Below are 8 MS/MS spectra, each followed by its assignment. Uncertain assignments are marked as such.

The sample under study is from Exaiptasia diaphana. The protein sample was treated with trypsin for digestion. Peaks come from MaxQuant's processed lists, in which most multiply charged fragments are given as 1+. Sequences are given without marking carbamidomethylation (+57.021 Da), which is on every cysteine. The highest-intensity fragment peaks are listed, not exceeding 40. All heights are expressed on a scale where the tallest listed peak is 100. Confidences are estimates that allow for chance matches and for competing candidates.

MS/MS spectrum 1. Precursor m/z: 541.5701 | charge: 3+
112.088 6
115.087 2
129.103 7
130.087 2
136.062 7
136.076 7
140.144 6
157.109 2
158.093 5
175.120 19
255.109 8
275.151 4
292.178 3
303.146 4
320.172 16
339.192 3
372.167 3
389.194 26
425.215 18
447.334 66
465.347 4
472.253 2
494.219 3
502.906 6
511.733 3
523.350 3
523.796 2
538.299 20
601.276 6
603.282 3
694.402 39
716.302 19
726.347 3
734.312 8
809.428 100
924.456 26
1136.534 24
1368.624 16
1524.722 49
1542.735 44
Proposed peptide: RYS[Phospho]PDDDRISYR
Confidence in the match: 99%
Chemical formula: C65H100N21O26P; Explained intensity: 62%; Bond coverage: 8 of 11; Order taken from the database: R1-Y2, P4-D5, S10-Y11
Fragment assignments: 175.120 (y1); 425.215 (y3); 538.299 (y4); 694.402 (y5); 809.428 (y6); 924.456 (y7); 1136.534 (y9); 320.172 (b2); 157.109 (y1-H2O); 158.093 (y1-NH3); 339.192 (y5-NH3^2); 511.733 (y8-NH3^2); 603.282 (y10-H3PO4^2); 1368.624 (y11-H3PO4); 303.146 (b2-NH3); 389.194 (b3-H3PO4); 601.276 (b5-H3PO4); 716.302 (b6-H3PO4); 494.219 (b8-H3PO4^2); 292.178 (a2); 472.253 (int DRIS); 112.088 (immonium R-NH3); 136.076 (immonium Y)

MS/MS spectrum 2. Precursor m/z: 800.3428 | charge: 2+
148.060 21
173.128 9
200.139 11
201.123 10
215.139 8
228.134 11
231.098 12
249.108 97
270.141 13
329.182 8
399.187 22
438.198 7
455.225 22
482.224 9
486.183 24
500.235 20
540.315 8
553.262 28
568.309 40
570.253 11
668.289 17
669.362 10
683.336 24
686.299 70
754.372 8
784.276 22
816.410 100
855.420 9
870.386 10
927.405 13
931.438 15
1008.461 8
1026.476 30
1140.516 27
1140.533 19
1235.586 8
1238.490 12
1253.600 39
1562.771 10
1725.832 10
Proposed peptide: SLS[Phospho]ETADPSGVNITE
Confidence in the match: 85%
Next best: S[Phospho]LSETADPSGVNITE (10%)
The doubt is over which residue is modified.
Chemical formula: C62H103N16O31P; Explained intensity: 74%; Bond coverage: 6 of 14; Order taken from the database: S1-L2, S3-A6, P8-N12
Fragment assignments (first sequence): 148.060 (y1); 249.108 (y2); 816.410 (y8); 931.438 (y9); 201.123 (b2); 784.276 (b7); 1238.490 (b12); 231.098 (y2-H2O); 399.187 (b4-H3PO4); 500.235 (b5-H3PO4); 686.299 (b7-H3PO4); 870.386 (b9-H3PO4); 927.405 (b10-H3PO4); 1026.476 (b11-H3PO4); 1140.516 (b12-H3PO4); 1253.600 (b13-H3PO4); 173.128 (a2); 200.139 (int NI-CO); 215.139 (int IT); 228.134 (int NI); 329.182 (int NIT); 455.225 (int PSGVN); 568.309 (int PSGVNI)

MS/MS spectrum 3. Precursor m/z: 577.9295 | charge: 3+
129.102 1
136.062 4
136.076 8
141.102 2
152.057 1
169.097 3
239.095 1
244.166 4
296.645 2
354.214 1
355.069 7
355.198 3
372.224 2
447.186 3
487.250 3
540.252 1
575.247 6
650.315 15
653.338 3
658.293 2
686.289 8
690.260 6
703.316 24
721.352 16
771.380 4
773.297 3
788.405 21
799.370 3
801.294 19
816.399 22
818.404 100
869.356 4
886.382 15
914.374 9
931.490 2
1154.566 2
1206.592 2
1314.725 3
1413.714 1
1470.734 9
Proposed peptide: YGS[Phospho]REQLPAYDQPK
Confidence in the match: 99%
Chemical formula: C73H111N20O27P; Explained intensity: 79%; Bond coverage: 7 of 13; Order taken from the database: Y1-Q6, P13-K14
Fragment assignments: 244.166 (y2); 372.224 (y3); 487.250 (y4); 650.315 (y5); 721.352 (y6); 818.404 (y7); 931.490 (y8); 801.294 (b6); 914.374 (b7); 129.102 (y1-H2O); 354.214 (y3-H2O); 355.198 (y3-NH3); 1413.714 (y12-H3PO4); 1470.734 (y13-H3PO4); 703.316 (b6-H3PO4); 816.399 (b7-H3PO4); 773.297 (a6); 886.382 (a7); 141.102 (int PA-CO); 169.097 (int PA); 447.186 (int PAYD); 575.247 (int PAYDQ); 136.076 (immonium Y)

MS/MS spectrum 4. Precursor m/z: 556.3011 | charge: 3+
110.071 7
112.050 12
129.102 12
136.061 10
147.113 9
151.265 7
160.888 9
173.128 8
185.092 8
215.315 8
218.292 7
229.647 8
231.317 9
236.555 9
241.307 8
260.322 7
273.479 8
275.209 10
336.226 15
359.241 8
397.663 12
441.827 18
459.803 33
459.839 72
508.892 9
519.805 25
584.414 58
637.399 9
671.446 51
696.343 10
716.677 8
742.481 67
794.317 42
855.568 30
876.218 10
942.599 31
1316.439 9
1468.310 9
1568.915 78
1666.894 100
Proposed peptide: RVS[Phospho]SQSSLASPVLKK
Confidence in the match: 40%
Next best: RVSS[Phospho]QSSLASPVLKK (40%); RVSSQS[Phospho]SLASPVLKK (15%)
The doubt is over which residue is modified.
Fragment assignments (first sequence): 147.113 (y1); 275.209 (y2); 584.414 (y5); 671.446 (y6); 336.226 (y6^2); 742.481 (y7); 855.568 (y8); 942.599 (y9); 129.102 (y1-H2O); 794.317 (b7-H2O); 397.663 (b7-H2O^2); 1666.894 (precursor)

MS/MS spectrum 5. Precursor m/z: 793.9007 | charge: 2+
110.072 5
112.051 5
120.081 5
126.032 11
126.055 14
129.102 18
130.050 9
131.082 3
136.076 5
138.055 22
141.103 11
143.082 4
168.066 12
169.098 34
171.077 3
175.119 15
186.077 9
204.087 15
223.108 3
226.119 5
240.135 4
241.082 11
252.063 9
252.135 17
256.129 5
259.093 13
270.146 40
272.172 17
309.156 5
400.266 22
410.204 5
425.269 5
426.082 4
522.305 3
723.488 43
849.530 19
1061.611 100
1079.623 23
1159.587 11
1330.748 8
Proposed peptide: SAPATPDGS[Phospho]PIIKPR
Confidence in the match: 99%
Chemical formula: C66H112N19O24P; Explained intensity: 63%; Bond coverage: 6 of 14; Order taken from the database: S1-P3, A4-T5, P6-S9, P10-I12
Fragment assignments: 175.119 (y1); 272.172 (y2); 400.266 (y3); 723.488 (y6); 1159.587 (y10); 256.129 (b3); 849.530 (y8-H3PO4); 425.269 (y8-H3PO4^2); 1061.611 (y10-H3PO4); 1330.748 (y13-H3PO4); 309.156 (b4-H2O); 410.204 (b5-H2O); 131.082 (a2); 141.103 (int AP-CO); 169.098 (int AP); 240.135 (int APA); 252.135 (int PAT-H2O); 270.146 (int PAT)

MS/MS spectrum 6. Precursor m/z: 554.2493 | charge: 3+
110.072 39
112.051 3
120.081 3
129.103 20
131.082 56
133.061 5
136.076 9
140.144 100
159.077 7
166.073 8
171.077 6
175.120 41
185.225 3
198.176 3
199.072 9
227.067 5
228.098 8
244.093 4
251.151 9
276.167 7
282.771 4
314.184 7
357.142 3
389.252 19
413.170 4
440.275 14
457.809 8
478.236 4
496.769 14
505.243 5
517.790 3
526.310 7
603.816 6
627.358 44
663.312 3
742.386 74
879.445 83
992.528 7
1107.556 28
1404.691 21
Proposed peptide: SAS[Phospho]EVDLHDTHLTR
Confidence in the match: 98%
Chemical formula: C65H106N21O28P; Explained intensity: 68%; Bond coverage: 11 of 13; Order taken from the database: S1-A2, S3-E4
Fragment assignments: 175.120 (y1); 276.167 (y2); 389.252 (y3); 526.310 (y4); 627.358 (y5); 314.184 (y5^2); 742.386 (y6); 879.445 (y7); 992.528 (y8); 496.769 (y8^2); 1107.556 (y9); 603.816 (y10^2); 159.077 (b2); 1404.691 (y12-H3PO4); 228.098 (b3-H3PO4); 357.142 (b4-H3PO4); 131.082 (a2); 251.151 (int LH); 110.072 (immonium H)

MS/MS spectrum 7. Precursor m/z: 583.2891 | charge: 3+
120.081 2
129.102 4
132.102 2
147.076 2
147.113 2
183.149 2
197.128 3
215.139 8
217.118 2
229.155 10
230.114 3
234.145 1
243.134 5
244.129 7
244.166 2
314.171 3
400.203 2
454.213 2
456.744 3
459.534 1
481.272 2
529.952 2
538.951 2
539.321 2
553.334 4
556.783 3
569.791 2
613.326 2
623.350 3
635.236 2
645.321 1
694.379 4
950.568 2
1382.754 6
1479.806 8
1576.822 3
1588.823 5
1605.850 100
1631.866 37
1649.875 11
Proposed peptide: TS[Phospho]PHRQPGIAEIFSK
Confidence in the match: 55%
Next best: T[Phospho]SPHRQPGIAEIFSK (35%)
The doubt is over which residue is modified.
Fragment assignments (first sequence): 147.113 (y1); 234.145 (y2); 694.379 (y6); 481.272 (y9^2); 1382.754 (y12); 1479.806 (y13); 129.102 (y1-H2O); 217.118 (y2-NH3); 120.081 (immonium F)

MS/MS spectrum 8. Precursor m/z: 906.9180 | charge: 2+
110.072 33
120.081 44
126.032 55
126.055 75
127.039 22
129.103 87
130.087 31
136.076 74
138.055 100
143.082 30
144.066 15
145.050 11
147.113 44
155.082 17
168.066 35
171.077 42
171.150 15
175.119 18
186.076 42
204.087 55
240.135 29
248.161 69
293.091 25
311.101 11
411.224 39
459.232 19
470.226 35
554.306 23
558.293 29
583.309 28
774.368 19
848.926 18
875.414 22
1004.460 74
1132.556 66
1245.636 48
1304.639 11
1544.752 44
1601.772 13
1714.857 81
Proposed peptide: LGS[Phospho]TELKETSEFYTK
Confidence in the match: 85%
Next best: LGST[Phospho]ELKETSEFYTK (15%)
The doubt is over which residue is modified.
Chemical formula: C77H122N17O31P; Explained intensity: 52%; Bond coverage: 9 of 14; Order taken from the database: L1-E5, S10-E11
Fragment assignments (first sequence): 147.113 (y1); 248.161 (y2); 411.224 (y3); 558.293 (y4); 774.368 (y6); 875.414 (y7); 1004.460 (y8); 1132.556 (y9); 1245.636 (y10); 129.103 (y1-H2O); 130.087 (y1-NH3); 1544.752 (y13-H3PO4); 1601.772 (y14-H3PO4); 240.135 (b3-H3PO4); 470.226 (b5-H3PO4); 583.309 (b6-H3PO4); 1304.639 (b12-H3PO4); 120.081 (immonium F); 136.076 (immonium Y)